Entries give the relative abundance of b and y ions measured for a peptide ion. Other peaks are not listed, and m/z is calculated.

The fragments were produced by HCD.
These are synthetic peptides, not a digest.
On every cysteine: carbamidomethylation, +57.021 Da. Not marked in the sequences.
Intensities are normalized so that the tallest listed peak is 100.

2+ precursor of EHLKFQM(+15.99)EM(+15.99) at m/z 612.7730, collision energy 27
166.053 = 52 <y1>, 267.109 = 100 <b2>, 295.096 = 19 <y2>, 380.193 = 47 <b3>, 442.131 = 37 <y3>
465.729 = 7 <b7++>, 508.288 = 10 <b4>, 530.250 = 24 <b8++>, 548.252 = 39 <y8++>, 570.190 = 11 <y4>
655.356 = 12 <b5>, 717.258 = 24 <y5>, 783.415 = 16 <b6>, 845.353 = 57 <y6>, 930.450 = 14 <b7>
958.437 = 85 <y7>, 1059.493 = 20 <b8>

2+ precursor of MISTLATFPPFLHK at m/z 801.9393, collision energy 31
147.113 = 9 <y1>, 245.132 = 24 <b2>, 284.172 = 14 <y2>, 332.164 = 6 <b3>, 397.256 = 6 <y3>
433.212 = 6 <b4>, 529.295 = 2 <y9++>, 544.324 = 2 <y4>, 546.296 = 2 <b5>, 641.377 = 10 <y5>
738.430 = 100 <y6>, 885.498 = 25 <y7>, 986.546 = 30 <y8>, 1057.583 = 41 <y9>, 1170.667 = 10 <y10>
1271.715 = 7 <y11>, 1358.747 = 17 <y12>

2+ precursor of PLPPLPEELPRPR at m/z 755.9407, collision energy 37
175.119 = 12 <y1>, 211.144 = 14 <b2>, 272.172 = 2 <y2>, 308.197 = 20 <b3>, 384.230 = 1 <y6++>
405.250 = 2 <b4>, 497.277 = 17 <y8++>, 525.326 = 6 <y4>, 553.819 = 5 <y9++>, 602.346 = 18 <y10++>
638.410 = 7 <y5>, 650.872 = 100 <y11++>, 707.414 = 2 <y12++>, 767.452 = 4 <y6>, 993.548 = 29 <y8>
1106.632 = 5 <y9>, 1203.684 = 15 <y10>, 1300.737 = 7 <y11>

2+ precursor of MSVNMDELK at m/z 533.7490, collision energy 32
147.113 = 13 <y1>, 219.080 = 49 <b2>, 260.197 = 22 <y2>, 318.148 = 3 <b3>, 389.239 = 14 <y3>
424.713 = 2 <y7++>, 432.191 = 4 <b4>, 504.266 = 23 <y4>, 563.232 = 1 <b5>, 635.307 = 28 <y5>
749.350 = 95 <y6>, 848.418 = 68 <y7>, 935.450 = 100 <y8>

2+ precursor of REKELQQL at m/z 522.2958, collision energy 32
132.102 = 10 <y1>, 260.160 = 21 <y2>, 272.148 = 2 <b4++>, 286.151 = 11 <b2>, 328.690 = 10 <b5++>
388.219 = 3 <y3>, 392.719 = 23 <b6++>, 414.246 = 12 <b3>, 456.749 = 29 <b7++>, 543.289 = 36 <b4>
656.373 = 45 <b5>, 784.431 = 100 <b6>, 912.490 = 6 <b7>

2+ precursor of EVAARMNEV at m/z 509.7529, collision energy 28
118.086 = 22 <y1>, 229.118 = 29 <b2>, 300.155 = 3 <b3>, 527.294 = 3 <b5>, 648.313 = 13 <y5>
719.350 = 18 <y6>, 772.377 = 8 <b7>, 790.388 = 100 <y7>, 901.420 = 11 <b8>

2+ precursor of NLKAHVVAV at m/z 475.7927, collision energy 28
118.086 = 18 <y1>, 189.123 = 53 <y2>, 228.134 = 24 <b2>, 282.666 = 22 <b5++>, 288.192 = 12 <y3>
332.200 = 100 <b6++>, 356.229 = 3 <b3>, 381.735 = 74 <b7++>, 387.260 = 3 <y4>, 417.253 = 58 <b8++>
418.771 = 9 <y8++>, 427.266 = 4 <b4>, 564.325 = 84 <b5>, 595.356 = 7 <y6>, 663.394 = 69 <b6>
762.462 = 39 <b7>, 833.499 = 7 <b8>, 836.535 = 3 <y8>

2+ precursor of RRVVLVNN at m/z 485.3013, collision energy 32
133.061 = 37 <y1>, 247.104 = 34 <y2>, 256.177 = 12 <b4++>, 312.719 = 34 <b5++>, 346.172 = 5 <y3>
362.253 = 41 <b6++>, 419.275 = 100 <b7++>, 511.346 = 5 <b4>, 624.430 = 10 <b5>, 723.499 = 20 <b6>
837.542 = 10 <b7>